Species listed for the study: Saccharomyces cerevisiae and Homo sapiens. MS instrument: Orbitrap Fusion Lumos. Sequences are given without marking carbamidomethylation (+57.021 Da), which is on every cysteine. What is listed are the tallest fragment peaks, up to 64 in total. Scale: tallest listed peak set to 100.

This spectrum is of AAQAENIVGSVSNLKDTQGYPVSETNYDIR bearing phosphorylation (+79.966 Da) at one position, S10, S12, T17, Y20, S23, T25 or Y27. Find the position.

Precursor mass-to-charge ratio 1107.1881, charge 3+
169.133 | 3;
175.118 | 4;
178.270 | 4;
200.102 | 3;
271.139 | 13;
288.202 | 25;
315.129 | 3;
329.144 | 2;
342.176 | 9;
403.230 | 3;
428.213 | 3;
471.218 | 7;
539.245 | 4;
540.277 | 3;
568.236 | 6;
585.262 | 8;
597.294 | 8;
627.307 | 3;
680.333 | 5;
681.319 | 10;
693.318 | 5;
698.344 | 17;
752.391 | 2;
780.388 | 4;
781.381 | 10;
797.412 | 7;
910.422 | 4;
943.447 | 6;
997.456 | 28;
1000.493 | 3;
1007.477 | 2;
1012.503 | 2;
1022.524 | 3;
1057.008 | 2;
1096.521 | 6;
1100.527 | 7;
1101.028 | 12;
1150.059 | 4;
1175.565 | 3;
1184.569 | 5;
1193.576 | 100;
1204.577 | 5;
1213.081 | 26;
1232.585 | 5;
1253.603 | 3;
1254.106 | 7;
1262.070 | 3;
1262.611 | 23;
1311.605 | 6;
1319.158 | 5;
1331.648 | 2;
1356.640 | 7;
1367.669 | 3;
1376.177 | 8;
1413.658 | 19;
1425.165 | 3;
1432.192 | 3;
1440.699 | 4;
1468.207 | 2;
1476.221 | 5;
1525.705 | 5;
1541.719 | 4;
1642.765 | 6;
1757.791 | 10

The site is S10, and the peptide is written AAQAENIVGS(+79.97)VSNLKDTQGYPVSETNYDIR. The signal assigned to y(19)^2 at 1100.527 and y(20)^2 at 1150.059 is compatible with S10 and not with S12. Looking at y(19)^2 at 1100.527, y(14) at 1642.765 and y(15) at 1757.791, the match is with S10, not with T17. What is seen for y(11) at 1356.640, y(12) at 1413.658 and y(15) at 1757.791 fits S10 and does not fit Y20.

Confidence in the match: 0.98
Peaks accounted for: 175.118 y(1) | 288.202 y(2) | 403.230 y(3) | 680.333 y(5) | 781.381 y(6) | 910.422 y(7) | 997.456 y(8) | 1096.521 y(9) | 1193.576 y(10) | 597.294 y(10)^2 | 1356.640 y(11) | 1413.658 y(12) | 1541.719 y(13) | 1642.765 y(14) | 1757.791 y(15) | 943.447 y(16)^2 | 1057.008 y(18)^2 | 1100.527 y(19)^2 | 1150.059 y(20)^2 | 1262.070 y(22)^2 | 1311.605 y(23)^2 | 1425.165 y(25)^2 | 271.139 b(3) | 342.176 b(4) | 471.218 b(5) | 585.262 b(6) | 698.344 b(7) | 797.412 b(8) | 1175.565 y(10)-H2O | 1184.569 y(21)-H3PO4^2 | 1213.081 y(22)-H3PO4^2 | 1262.611 y(23)-H3PO4^2 | 1319.158 y(24)-H3PO4^2 | 1376.177 y(25)-H3PO4^2 | 1440.699 y(26)-H3PO4^2 | 1476.221 y(27)-H3PO4^2 | 568.236 b(6)-NH3 | 681.319 b(7)-NH3 | 780.388 b(8)-NH3 | 1022.524 b(11)-H3PO4 | 200.102 internal AQ | 315.129 internal AEN | 329.144 internal QAE | 428.213 internal AENI | 1101.028 y(19)^2 iso1